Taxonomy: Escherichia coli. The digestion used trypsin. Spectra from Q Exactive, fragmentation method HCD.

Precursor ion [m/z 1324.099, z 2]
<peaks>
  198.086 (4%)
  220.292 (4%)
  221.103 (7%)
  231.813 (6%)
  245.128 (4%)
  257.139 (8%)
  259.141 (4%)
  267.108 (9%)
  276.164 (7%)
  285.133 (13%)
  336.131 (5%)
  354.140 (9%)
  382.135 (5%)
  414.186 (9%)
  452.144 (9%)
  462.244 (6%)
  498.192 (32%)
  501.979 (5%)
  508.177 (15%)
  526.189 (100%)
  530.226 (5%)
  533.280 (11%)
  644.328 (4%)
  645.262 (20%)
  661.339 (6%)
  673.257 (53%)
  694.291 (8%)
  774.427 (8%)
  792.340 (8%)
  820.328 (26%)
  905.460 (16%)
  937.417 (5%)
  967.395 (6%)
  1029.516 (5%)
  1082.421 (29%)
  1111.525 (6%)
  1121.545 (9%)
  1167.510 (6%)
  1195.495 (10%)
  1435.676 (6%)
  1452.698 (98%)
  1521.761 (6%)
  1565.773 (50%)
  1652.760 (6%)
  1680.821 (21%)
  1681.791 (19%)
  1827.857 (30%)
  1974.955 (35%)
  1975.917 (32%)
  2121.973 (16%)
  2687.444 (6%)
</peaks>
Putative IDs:
* (+57.02)-DSEHFFFDLPSFSEMLQAWTR (prob. 0.65)
* DSEH(+57.02)FFFDLPSFSEMLQAWTR (prob. 0.05)
Too few site-determining ions to place the modification firmly.
Interpreted peaks, taking the likeliest candidate:
y2 276.164
y3 462.244
y4 533.280
y5 661.339
y6 774.427
y7 905.460
y9 1121.545
y12 1452.698
y13 1565.773
y14 1680.821
y15 1827.857
y16 1974.955
y17 2121.973
b4 526.189
b5 673.257
b6 820.328
b7 967.395
b8 1082.421
b9 1195.495
y2-NH3 259.141
y5-NH3 644.328
y12-NH3 1435.676
b4-H2O 508.177
a4 498.192
a5 645.262
a9 1167.510
int(HF-CO) 257.139
int(EH) 267.108
int(HF) 285.133
int(SEH-H2O) 336.131
int(SEH) 354.140